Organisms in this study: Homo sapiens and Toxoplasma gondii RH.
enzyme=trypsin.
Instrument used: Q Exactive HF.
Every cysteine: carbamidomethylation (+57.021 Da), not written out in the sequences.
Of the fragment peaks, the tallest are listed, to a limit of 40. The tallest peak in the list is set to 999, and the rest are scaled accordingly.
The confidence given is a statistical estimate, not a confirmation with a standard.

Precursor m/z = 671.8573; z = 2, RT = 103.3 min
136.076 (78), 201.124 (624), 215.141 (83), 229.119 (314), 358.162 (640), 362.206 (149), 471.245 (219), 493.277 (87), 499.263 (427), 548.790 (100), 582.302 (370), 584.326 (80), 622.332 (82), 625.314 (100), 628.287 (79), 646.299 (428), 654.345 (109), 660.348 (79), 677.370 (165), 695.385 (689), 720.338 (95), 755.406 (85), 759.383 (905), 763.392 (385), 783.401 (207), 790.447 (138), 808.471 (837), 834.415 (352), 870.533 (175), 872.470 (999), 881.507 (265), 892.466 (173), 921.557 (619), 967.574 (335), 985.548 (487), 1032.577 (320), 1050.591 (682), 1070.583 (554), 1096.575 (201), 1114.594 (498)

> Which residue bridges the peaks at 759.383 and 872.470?
The step is 113.087; leucine or isoleucine (L/I) has residue mass 113.084 and matches it.

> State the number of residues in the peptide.
11 residues long.

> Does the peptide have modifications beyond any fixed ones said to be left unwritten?
Yes, specifically oxidation on M7.

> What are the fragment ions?
872.470 = y7; 759.383 = y6; 808.471 = y7-CH4SO; 695.385 = y6-CH4SO; 1050.591 = y9-CH4SO; 358.162 = b3; 201.124 = a2; 921.557 = y8-CH4SO; 1114.594 = y9; 985.548 = y8; 646.299 = y5; 499.263 = y4; 582.302 = y5-CH4SO; 229.119 = b2; 471.245 = b4; 1096.575 = y9-H2O; 362.206 = y3; 548.790 = y9-H2O++; 493.277 = y8++; 584.326 = b5; 628.287 = y5-H2O

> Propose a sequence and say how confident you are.
DIELLLM(+15.99)HNTK
Probability: 0.99
Lower-ranked matches: -

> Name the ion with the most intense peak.
Ion: y7. m/z: 872.470. Corresponds to the last 7 residues (LLMHNTK), charge 1+.

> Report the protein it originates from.
Ribosomal protein L32, putative (BN1205_108820, B6KLD4, Toxoplasma gondii), residues 83 to 93.